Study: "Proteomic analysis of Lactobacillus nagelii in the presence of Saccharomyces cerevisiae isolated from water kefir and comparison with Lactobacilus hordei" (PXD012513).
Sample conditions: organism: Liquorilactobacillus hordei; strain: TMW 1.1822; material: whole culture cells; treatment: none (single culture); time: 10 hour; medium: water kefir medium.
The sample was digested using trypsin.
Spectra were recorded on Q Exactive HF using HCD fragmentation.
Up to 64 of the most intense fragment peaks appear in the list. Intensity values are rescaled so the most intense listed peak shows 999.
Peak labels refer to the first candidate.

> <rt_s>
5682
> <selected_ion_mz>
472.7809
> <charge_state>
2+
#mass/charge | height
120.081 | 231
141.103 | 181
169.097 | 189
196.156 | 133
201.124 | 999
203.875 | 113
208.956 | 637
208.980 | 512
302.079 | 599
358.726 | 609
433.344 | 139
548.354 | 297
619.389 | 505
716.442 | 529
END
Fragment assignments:
m/z 548.35: y4
m/z 619.39: y5
m/z 716.44: y6
m/z 358.73: y6^2+
m/z 201.12: a2
m/z 141.10: int PA-CO
m/z 169.10: int PA
m/z 120.08: Imm-F
Leading candidate: DLPAFIIR
Probability: 90%
Modifications: none
Chemical formula: C45H73N11O11
Calculated monoisotopic mass: 943.5491 Da
Precursor error: -2.0 ppm
Intensity explained: 62%
Backbone bonds with an ion: 3 of 7
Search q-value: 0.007
Measured neutral mass: 943.547 Da